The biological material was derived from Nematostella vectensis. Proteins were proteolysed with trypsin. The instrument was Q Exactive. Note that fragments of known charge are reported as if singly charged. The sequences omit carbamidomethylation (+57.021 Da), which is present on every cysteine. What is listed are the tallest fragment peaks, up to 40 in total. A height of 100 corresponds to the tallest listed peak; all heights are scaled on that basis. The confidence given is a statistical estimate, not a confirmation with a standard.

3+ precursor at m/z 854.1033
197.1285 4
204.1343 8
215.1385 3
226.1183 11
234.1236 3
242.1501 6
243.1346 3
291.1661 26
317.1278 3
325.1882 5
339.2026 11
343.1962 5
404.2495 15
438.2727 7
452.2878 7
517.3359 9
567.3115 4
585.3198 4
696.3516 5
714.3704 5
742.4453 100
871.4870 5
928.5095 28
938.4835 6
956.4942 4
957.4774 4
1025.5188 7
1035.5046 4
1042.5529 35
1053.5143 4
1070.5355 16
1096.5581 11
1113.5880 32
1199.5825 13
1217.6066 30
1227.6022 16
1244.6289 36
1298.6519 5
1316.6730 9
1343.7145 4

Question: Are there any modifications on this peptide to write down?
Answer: No, nothing to report.

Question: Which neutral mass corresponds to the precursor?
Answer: With 1.00728 as the proton mass, (m/z − 1.00728) × 3 = 2559.288 Da.

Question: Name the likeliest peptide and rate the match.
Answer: GLATLEELENFVMANGEPQLLSGK
Est. probability: 0.99

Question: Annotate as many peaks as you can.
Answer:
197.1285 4 int. TL-18
204.1343 8 y(2)
215.1385 3 int. TL
226.1183 11 int. PQ
234.1236 3 ?
242.1501 6 b(3)
243.1346 3 int. LE
291.1661 26 y(3)
317.1278 3 int. MAN
325.1882 5 b(4)-18
339.2026 11 int. PQL
343.1962 5 b(4)
404.2495 15 y(4)
438.2727 7 b(5)-18
452.2878 7 int. PQLL
517.3359 9 y(5)
567.3115 4 b(6)-18
585.3198 4 b(6)
696.3516 5 b(7)-18
714.3704 5 b(7)
742.4453 100 y(7)
871.4870 5 y(8)
928.5095 28 y(9)
938.4835 6 b(9)-18
956.4942 4 b(9)
957.4774 4 ?
1025.5188 7 y(10)-17
1035.5046 4 ?
1042.5529 35 y(10)
1053.5143 4 b(10)-17
1070.5355 16 b(10)
1096.5581 11 y(11)-17
1113.5880 32 y(11)
1199.5825 13 ?
1217.6066 30 b(11)
1227.6022 16 y(12)-17
1244.6289 36 y(12)
1298.6519 5 b(12)-18
1316.6730 9 b(12)
1343.7145 4 ?

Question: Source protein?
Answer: Xylose isomerase (NEMVEDRAFT_v1g229384, A7S4Q7), residues 364 to 387.

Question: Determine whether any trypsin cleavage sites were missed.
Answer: Missed cleavages: none.